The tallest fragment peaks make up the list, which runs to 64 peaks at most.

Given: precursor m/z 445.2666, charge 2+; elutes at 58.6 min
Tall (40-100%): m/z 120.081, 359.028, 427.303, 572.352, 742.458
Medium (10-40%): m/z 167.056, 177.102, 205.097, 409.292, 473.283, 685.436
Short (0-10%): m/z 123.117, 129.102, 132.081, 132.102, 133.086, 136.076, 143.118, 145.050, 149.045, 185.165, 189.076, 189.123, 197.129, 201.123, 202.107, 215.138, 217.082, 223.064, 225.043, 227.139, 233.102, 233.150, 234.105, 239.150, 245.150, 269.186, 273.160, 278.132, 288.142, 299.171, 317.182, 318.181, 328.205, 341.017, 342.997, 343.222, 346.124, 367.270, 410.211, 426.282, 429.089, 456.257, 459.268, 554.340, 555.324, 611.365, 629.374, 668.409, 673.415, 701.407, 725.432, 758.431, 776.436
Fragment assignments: 132.102: y1 +L, 189.123: y2 +G, 317.182: y3 +Q, 473.283: y4 +R, 572.352: y5 +V, 685.436: y6 +L, 343.222: y6^2+, 742.458: y7 +G, 205.097: b2 +FG, 318.181: b3 +L, 701.407: b6 +VRQ, 758.431: b7 +G, 299.171: y3-H2O, 456.257: y4-NH3, 555.324: y5-NH3, 668.409: y6-NH3, 725.432: y7-NH3, 177.102: a2, 673.415: a6, 426.282: internal GLVR, 120.081: immonium F
Possible sequences:
- FGLVRQGL (0.99)
Elemental formula: C41H68N12O10
Intensity explained: 55%
Neutral mass: 888.519 Da
Order not shown by the fragments: none

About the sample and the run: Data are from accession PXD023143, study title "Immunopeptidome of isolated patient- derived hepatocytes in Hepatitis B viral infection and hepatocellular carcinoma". Species: Homo sapiens. The sample: extract: HLA-I bound peptides (immunoprecipitation). Peptides analyzed as is, no protease digest. Acquired on Orbitrap Fusion Lumos with HCD.